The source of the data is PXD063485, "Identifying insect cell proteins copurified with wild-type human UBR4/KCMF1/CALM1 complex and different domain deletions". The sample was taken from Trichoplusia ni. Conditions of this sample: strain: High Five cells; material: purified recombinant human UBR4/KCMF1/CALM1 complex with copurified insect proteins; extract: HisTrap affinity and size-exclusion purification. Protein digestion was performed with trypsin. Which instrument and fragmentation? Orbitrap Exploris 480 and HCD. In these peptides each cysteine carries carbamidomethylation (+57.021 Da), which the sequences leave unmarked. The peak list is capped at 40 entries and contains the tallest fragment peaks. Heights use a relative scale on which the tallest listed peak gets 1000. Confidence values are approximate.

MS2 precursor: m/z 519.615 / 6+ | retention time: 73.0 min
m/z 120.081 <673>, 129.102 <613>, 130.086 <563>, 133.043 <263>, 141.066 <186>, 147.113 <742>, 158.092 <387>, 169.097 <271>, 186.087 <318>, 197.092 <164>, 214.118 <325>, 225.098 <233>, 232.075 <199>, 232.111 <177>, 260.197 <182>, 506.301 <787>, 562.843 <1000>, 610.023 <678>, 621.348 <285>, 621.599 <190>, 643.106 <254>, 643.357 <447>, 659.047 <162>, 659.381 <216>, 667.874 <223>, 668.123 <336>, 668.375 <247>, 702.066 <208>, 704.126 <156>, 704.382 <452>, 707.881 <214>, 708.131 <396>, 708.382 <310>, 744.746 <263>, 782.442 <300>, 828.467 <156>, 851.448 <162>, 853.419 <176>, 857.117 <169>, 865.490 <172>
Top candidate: VNACVSHLEQFPVRVHDLPARPATSALK (prob. 90%)
Formula: C137H222N42O39S | Calculated monoisotopic mass: 3111.6400 Da | Intensity explained: 66% | Backbone bonds with an ion: 9 of 27 | Protein match: E3 ubiquitin-protein ligase (LOC113507692, A0A7E5WZW1) | Position in protein: 1508-1535 | Protein's organism: Trichoplusia ni | Order not fixed by the main ion series: V1-N2, A3-H7, E9-Q10, P12-D17, P19-A26
Peak annotations: 147.113 [y1], 260.197 [y2], 506.301 [y10^2+], 562.843 [y11^2+], 610.023 [y17^3+], 659.047 [y18^3+], 744.746 [y20^3+], 782.442 [y21^3+], 214.118 [b2], 129.102 [y1-18], 130.086 [y1-17], 197.092 [b2-17], 158.092 [internal-NA-28], 169.097 [internal-PA], 186.087 [internal-NA], 225.098 [internal-SH], 232.075 [internal-AC], 704.382 [internal-PVRVHD], 120.081 [Imm-F], 133.043 [Imm-C(cam)], 659.381 [y18^3+ 13C]